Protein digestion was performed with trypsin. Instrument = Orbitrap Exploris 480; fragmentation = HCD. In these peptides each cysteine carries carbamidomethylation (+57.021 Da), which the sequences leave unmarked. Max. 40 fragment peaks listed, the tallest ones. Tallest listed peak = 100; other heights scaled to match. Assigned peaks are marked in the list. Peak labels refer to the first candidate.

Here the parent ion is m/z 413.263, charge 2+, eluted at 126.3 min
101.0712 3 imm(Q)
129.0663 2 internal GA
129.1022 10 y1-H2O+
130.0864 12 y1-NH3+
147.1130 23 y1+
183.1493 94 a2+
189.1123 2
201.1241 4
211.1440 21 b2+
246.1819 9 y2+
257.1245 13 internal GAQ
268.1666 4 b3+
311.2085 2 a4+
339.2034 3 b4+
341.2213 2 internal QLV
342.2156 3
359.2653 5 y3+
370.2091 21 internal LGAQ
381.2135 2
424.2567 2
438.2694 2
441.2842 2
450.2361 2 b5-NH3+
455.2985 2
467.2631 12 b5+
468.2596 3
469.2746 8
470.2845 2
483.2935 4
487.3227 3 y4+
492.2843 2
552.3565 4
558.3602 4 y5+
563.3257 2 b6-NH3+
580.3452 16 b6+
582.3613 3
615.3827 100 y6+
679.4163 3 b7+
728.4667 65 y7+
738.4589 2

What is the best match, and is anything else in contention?
PLGAQLVK
Probability: 99%
Other contenders: n/a

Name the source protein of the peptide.
Conserved hypothetical exported protein (RL4521, Q1MAN3, Rhizobium johnstonii), residues 115 to 122; it is shared, with other genes numbering 16.

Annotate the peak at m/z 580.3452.
Peak m/z 580.3452 -> b6+: the first 6 residues (PLGAQL), charge 1+.

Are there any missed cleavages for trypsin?
Zero.